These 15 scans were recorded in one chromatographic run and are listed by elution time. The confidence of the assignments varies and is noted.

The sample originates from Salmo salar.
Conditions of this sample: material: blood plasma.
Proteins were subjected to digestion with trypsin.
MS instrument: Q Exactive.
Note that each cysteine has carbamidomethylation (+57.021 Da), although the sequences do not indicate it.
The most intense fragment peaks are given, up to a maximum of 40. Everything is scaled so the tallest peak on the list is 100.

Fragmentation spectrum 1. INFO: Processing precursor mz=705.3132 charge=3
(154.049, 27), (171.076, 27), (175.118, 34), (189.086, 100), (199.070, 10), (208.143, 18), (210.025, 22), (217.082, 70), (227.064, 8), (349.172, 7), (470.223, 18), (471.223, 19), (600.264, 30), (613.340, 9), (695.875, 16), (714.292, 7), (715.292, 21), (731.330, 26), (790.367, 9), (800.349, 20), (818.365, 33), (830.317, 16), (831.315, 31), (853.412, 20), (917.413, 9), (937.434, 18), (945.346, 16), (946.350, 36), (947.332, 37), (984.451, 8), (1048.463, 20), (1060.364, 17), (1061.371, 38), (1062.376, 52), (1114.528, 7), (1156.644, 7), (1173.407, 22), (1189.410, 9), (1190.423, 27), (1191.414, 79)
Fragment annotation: 349.172 -> y3 +SDK, 917.413 -> y8, 1048.463 -> y9 +M, 800.349 -> y14^2+, 731.330 -> b7, 818.365 -> b8 +S, 853.412 -> y8-CH4SO, 984.451 -> y9-CH4SO, 790.367 -> a8
Candidate peptides:
1. RAETGSESFTMGM[Oxidation]NHLSDK - unlikely, 35%
2. anything else - likely, 65%

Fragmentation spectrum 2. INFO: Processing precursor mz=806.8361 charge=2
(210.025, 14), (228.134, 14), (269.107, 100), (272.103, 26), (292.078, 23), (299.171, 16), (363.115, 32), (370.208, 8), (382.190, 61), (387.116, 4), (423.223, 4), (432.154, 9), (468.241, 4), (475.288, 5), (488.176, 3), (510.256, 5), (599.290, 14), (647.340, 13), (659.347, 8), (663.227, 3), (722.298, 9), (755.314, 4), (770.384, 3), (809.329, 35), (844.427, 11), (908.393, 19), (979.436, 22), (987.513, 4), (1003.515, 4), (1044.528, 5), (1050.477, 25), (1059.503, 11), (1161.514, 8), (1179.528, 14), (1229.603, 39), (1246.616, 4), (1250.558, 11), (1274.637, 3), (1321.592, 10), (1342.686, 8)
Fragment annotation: 423.223 -> y3 +FEK, 510.256 -> y4 +S, 722.298 -> y6 +D[Dehydrated]D, 809.329 -> y7 +S, 908.393 -> y8 +V, 979.436 -> y9 +A, 1050.477 -> y10 +A, 1250.558 -> y12 +AE, 1321.592 -> y13 +A, 292.078 -> b2 +MC, 363.115 -> b3 +A, 1161.514 -> y11-H2O, 387.116 -> int. SD[Dehydrated]DS, 432.154 -> int. CAAE
Candidate peptides:
1. MCAAEAAVSD[Dehydrated]DSFEK - possible, 45%
2. MCAAEAAVSDD[Dehydrated]SFEK - possible, 45%
Localization is not certain.
Taxon: Salmo salar

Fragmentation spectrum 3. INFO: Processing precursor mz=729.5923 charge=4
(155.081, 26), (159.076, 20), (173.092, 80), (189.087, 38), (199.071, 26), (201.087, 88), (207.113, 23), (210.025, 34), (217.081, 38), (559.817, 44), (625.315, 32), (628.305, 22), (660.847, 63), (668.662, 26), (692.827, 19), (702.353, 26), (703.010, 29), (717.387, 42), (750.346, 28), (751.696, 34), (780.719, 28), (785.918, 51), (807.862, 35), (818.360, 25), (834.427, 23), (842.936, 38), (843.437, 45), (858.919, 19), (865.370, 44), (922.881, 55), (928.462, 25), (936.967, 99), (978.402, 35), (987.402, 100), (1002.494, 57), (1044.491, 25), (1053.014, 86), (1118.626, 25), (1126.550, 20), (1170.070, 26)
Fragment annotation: 1118.626 -> y10, 559.817 -> y10^2+, 660.847 -> y12^2+ +SD, 785.918 -> y14^2+ +HL, 842.936 -> y15^2+ +N, 936.967 -> y17^2+ +GM, 1002.494 -> y18^2+ +M, 668.662 -> y18^3+, 1053.014 -> y19^2+ +T, 702.353 -> y19^3+, 1126.550 -> y20^2+ +F, 1170.070 -> y21^2+ +S, 201.087 -> b2 +AE, 834.427 -> y15-NH3^2+, 928.462 -> y17-NH3^2+, 1044.491 -> y19-NH3^2+, 173.092 -> a2, 159.076 -> int. TG, 189.087 -> int. SE-CO, 199.071 -> int. SE-H2O, 217.081 -> int. SE, 843.437 -> y15^2+ M+1
Candidate peptides:
1. AETGSESFTMGMNHLSDKTTAEVTGRR selected as M+2 - probable, 90%
Modifications: none
Taxon: Salmo salar

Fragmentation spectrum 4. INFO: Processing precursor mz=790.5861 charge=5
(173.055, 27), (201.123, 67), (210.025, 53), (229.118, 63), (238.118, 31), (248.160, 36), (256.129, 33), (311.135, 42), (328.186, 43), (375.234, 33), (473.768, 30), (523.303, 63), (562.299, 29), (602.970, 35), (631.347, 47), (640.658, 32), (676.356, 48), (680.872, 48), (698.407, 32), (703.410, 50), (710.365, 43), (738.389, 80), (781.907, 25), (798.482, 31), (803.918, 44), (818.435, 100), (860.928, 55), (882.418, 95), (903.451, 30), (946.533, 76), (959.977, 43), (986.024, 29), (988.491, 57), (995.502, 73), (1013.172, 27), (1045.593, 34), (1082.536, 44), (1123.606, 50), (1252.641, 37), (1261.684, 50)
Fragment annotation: 375.234 -> y3 +TVR, 703.410 -> y6 +NTI, 818.435 -> y7 +D, 946.533 -> y8 +K, 473.768 -> y8^2+, 1045.593 -> y9 +V, 523.303 -> y9^2+, 1261.684 -> y11 +TD, 631.347 -> y11^2+, 680.872 -> y12^2+ +V, 738.389 -> y13^2+ +D, 803.918 -> y14^2+ +M, 860.928 -> y15^2+ +N, 959.977 -> y17^2+ +PT, 988.491 -> y18^2+ +G, 173.055 -> b2 +GD, 201.123 -> int. VT, 229.118 -> int. VE, 238.118 -> int. SPA-H2O, 256.129 -> int. SPA
Candidate peptides:
1. GDSPASSTPIYVSHKTDVEGPTNMDVTDVKDNTITVR selected as M+2 - probable, 90%
Modifications: none
Taxon: Salmo salar

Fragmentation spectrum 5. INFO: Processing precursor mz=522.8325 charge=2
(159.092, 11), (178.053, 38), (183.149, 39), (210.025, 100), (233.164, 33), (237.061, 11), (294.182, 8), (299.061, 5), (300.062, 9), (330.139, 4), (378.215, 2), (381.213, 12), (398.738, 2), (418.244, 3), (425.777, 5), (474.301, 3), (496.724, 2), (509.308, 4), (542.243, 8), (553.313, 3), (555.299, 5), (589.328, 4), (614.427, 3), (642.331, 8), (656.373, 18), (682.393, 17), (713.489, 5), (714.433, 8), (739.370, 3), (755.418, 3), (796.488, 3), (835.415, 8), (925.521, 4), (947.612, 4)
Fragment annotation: 614.427 -> y6, 713.489 -> y7 +V, 425.777 -> y8^2+ +H, 947.612 -> y9 +P, 474.301 -> y9^2+, 714.433 -> b7
Candidate peptides:
1. PPHVVLAIAK - probable, 85%
2. anything else - unlikely, 15%
Modifications: none

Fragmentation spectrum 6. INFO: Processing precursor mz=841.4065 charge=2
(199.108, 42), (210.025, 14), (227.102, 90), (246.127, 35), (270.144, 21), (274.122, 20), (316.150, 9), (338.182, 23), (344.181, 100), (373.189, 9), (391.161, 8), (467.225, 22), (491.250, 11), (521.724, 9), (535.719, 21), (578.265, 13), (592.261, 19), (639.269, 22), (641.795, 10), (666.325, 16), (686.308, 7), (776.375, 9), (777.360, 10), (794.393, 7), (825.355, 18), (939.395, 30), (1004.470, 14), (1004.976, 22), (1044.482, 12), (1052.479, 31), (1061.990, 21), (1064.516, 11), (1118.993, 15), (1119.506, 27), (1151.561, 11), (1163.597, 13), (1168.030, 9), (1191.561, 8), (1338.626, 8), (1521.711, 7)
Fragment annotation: 344.181 -> y3 +PEV, 491.250 -> y4 +F, 1044.482 -> b10, 1191.561 -> b11 +F, 1338.626 -> b12 +F, 270.144 -> b3-H2O
Candidate peptides:
1. SSLAGEQKQDFFPEV - possible, 60%
2. anything else - possible, 40%

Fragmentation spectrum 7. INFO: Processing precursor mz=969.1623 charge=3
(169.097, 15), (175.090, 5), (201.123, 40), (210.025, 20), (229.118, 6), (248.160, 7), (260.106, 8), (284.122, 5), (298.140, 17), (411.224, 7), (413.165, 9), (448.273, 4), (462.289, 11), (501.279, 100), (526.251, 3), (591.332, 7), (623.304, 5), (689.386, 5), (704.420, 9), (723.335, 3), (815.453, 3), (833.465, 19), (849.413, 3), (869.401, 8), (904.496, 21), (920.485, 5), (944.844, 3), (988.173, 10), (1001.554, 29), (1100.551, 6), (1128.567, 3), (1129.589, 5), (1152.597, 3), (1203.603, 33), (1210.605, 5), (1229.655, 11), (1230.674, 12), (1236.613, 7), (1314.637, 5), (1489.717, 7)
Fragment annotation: 248.160 -> y2 +TK
Candidate peptides:
1. VAGIN[Deamidated]NFGFGGTNAHTIVKQYNKSHTK selected as M+1 - unlikely, 15%
2. VAGINNFGFGGTN[Deamidated]AHTIVKQYNKSHTK selected as M+1 - unlikely, 15%
3. VAGINN[Deamidated]FGFGGTNAHTIVKQYNKSHTK selected as M+1 - unlikely, 10%
4. VAGINNFGFGGTNAHTIVKQYN[Deamidated]KSHTK selected as M+1 - unlikely, 10%
5. anything else - possible, 50%

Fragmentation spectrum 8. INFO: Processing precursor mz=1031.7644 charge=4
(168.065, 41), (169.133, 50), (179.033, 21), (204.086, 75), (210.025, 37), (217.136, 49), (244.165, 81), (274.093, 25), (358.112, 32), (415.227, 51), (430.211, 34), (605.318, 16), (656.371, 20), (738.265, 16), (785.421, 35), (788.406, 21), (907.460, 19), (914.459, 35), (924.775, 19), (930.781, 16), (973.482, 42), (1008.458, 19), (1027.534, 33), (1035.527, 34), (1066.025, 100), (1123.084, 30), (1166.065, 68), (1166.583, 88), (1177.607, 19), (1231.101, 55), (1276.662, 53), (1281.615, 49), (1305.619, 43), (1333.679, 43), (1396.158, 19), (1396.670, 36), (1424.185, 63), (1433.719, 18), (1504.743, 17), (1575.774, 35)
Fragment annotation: 244.165 -> y2 +PK, 415.227 -> y4 +GN, 656.371 -> y6 +LQ, 785.421 -> y7 +E, 914.459 -> y8 +E, 1027.534 -> y9 +I, 1305.619 -> y11 +DY, 1433.719 -> y12 +K, 1504.743 -> y13 +A, 1575.774 -> y14 +A, 788.406 -> y14^2+, 973.482 -> y18^2+, 1066.025 -> y20^2+ +GQ, 1166.065 -> y22^2+ +SL, 430.211 -> b4, 907.460 -> b8, 1035.527 -> b9 +Q, 1177.607 -> b11 +AA, 1276.662 -> b12 +V, 1333.679 -> b13 +G, 217.136 -> a2
Candidate peptides:
1. LMNAYSKVQAAVGPMTESLGQGQGQAAKDYIEELQGNPK selected as M+2 - likely, 70%
2. LMNAYSKVQAAVGPMTESLGEGQGQAAKDYIEELQGNPK selected as M+1 - unlikely, 25%
Different peptides fit this precursor.

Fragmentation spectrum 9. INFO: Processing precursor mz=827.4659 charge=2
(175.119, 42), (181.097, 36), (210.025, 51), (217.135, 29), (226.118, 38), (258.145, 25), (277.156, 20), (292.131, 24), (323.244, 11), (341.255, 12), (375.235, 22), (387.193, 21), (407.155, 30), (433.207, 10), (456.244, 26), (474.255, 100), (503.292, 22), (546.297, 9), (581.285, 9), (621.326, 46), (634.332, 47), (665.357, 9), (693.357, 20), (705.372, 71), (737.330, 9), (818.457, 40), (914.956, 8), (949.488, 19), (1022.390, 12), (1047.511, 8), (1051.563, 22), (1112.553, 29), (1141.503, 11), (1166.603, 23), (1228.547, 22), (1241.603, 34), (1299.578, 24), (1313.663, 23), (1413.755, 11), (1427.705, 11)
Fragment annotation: 474.255 -> y4, 621.326 -> y5 +F, 1051.563 -> y9, 1166.603 -> y10 +N[Deamidated], 1313.663 -> y11 +F, 341.255 -> b3 +KIV, 258.145 -> y2-H2O, 456.244 -> y4-H2O, 323.244 -> b3-H2O, 818.457 -> parent-H2O^2+, 433.207 -> int. N[Deamidated]GFL
Candidate peptides:
1. KIVFN[Deamidated]GFLLFPTEK - probable, 90%
Modifications: deamidation on N5
Taxon: Salmo salar

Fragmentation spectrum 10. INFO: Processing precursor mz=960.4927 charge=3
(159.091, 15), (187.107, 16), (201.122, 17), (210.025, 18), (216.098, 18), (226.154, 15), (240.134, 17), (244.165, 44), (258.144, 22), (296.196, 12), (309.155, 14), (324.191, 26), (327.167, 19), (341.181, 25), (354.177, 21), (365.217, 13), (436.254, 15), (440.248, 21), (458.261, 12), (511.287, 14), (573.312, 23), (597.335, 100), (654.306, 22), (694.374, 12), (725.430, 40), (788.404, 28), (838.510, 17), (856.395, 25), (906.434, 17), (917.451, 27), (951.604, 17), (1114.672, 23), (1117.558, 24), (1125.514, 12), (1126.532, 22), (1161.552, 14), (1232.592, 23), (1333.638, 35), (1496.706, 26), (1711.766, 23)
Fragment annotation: nothing assigned
Candidate peptides: no confident match

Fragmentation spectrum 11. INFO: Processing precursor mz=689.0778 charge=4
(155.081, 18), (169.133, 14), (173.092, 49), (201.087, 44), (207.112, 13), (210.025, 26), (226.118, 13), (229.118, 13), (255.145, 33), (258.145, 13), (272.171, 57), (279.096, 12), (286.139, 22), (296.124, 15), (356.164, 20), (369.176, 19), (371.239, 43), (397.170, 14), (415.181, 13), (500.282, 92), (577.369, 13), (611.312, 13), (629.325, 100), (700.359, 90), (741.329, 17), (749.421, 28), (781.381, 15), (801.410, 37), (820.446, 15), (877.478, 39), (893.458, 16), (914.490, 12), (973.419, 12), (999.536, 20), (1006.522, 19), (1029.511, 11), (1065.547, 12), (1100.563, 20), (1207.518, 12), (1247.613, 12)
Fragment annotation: 272.171 -> y2 +PR, 371.239 -> y3 +V, 500.282 -> y4 +E, 629.325 -> y5 +E, 700.359 -> y6 +A, 801.410 -> y7 +T, 914.490 -> y8 +L, 1029.511 -> y9 +D, 1100.563 -> y10 +A, 1247.613 -> y11 +F, 201.087 -> b2 +AE, 255.145 -> y2-NH3, 611.312 -> y5-H2O, 173.092 -> a2, 229.118 -> int. DL
Candidate peptides:
1. AENGLESFTM[Oxidation]GVNHFADLTAEEVPR selected as M+3 - likely, 75%
2. AEN[Deamidated]GLESFTM[Oxidation]GVNHFADLTAEEVPR selected as M+2 - unlikely, 5%
3. anything else - unlikely, 20%
Deamidation and a 13C precursor both add about 1 Da.
Taxon: Salmo salar

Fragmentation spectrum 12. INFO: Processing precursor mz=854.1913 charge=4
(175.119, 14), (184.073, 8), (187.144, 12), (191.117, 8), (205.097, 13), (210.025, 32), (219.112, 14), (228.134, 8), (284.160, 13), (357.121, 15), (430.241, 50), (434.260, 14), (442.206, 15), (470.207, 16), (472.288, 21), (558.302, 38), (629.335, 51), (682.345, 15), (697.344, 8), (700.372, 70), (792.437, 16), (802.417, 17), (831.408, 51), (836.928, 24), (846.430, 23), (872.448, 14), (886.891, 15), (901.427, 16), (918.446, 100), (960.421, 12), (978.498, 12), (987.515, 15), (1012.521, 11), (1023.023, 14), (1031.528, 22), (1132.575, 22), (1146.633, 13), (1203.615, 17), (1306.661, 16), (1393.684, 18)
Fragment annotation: 175.119 -> y1 +R, 430.241 -> y4 +GPT, 558.302 -> y5 +Q, 629.335 -> y6 +A, 700.372 -> y7 +A, 831.408 -> y8 +M, 918.446 -> y9 +S, 1031.528 -> y10 +L, 1132.575 -> y11 +T, 1203.615 -> y12 +A, 1012.521 -> b9, 1306.661 -> b11 +FF, 1393.684 -> b12 +S, 697.344 -> b12^2+, 802.417 -> b14^2+ +PL, 901.427 -> y9-NH3, 836.928 -> b15-H2O^2+, 987.515 -> b18-H2O^2+, 1023.023 -> b19-H2O^2+, 191.117 -> int. AF-CO, 219.112 -> int. AF, 228.134 -> int. NI
Candidate peptides:
1. IAGYHDKNIFFSPLSISTAFATLSMAAQGPTR selected as M+1 - probable, 90%
Modifications: none
Taxon: Salmo salar

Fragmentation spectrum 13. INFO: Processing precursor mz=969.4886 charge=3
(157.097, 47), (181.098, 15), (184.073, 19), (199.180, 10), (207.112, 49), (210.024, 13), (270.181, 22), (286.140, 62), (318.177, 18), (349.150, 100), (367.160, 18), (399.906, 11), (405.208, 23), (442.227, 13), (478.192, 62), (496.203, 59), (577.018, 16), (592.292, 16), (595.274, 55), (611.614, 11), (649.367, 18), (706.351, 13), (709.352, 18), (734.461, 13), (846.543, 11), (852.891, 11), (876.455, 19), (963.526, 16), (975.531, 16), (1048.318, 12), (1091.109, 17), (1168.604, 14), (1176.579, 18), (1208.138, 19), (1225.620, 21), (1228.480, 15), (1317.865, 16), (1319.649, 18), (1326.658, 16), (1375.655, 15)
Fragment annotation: 649.367 -> y5, 963.526 -> y8 +NTV, 1225.620 -> y10 +FD, 1326.658 -> y11 +T, 1176.579 -> y20^2+, 157.097 -> b1 +[Carbamyl]-I, 270.181 -> b2 +L, 442.227 -> b4 +GD
Candidate peptides:
1. [Carbamyl]-ILGDLVEDDHFGLITFDNTVSTWKK - unlikely, 35%
2. anything else - likely, 65%

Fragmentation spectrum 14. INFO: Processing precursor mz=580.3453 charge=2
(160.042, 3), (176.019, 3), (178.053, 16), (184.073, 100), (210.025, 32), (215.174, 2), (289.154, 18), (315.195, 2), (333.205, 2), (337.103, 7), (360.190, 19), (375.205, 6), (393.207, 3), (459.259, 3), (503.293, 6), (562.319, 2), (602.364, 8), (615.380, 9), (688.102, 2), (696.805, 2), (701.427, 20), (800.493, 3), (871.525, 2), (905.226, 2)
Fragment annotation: 503.293 -> y5, 602.364 -> y6 +V, 701.427 -> y7 +V, 800.493 -> y8 +V, 871.525 -> y9 +A, 289.154 -> b2 +[Formyl]-FL, 360.190 -> b3 +A, 459.259 -> b4 +V
Candidate peptides:
1. [Formyl]-FLAVVVSALGR - probable, 85%
2. anything else - unlikely, 15%
Modifications: formylation on the N-terminus

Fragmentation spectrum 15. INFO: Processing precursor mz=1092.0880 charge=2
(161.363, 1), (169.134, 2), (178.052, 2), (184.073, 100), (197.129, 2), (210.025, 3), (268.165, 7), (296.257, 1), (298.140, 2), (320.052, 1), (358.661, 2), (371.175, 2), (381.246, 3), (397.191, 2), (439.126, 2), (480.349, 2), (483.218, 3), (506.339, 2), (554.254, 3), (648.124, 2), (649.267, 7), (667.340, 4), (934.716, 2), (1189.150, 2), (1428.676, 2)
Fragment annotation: 298.140 -> b3 +PAE, 483.218 -> b5 +GQ, 554.254 -> b6 +A, 667.340 -> b7 +L, 1428.676 -> b13
Candidate peptides:
1. PAEGQALPLCYDIPVALSLR - likely, 70%
2. anything else - unlikely, 30%